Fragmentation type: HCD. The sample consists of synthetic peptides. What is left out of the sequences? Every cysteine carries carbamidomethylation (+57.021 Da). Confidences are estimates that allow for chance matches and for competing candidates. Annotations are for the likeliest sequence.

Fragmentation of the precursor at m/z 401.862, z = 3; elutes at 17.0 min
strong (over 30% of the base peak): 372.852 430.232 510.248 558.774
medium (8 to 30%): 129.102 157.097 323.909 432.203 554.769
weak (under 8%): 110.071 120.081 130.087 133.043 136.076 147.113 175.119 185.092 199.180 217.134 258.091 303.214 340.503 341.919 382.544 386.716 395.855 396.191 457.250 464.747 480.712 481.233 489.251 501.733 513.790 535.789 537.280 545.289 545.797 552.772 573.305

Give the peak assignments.
175.119 y1, 432.203 y3, 545.289 y4, 386.716 y6(2+), 430.232 y7(2+), 510.248 y8(2+), 340.503 y8(3+), 558.774 y9(2+), 372.852 y9(3+), 185.092 b2, 501.733 y8-17(2+), 157.097 a2, 395.855 precursor-18(3+), 396.191 precursor-17(3+), 258.091 internal PC, 133.043 immonium C(cam)

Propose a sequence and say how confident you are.
1. SPCSARLPCR: 99%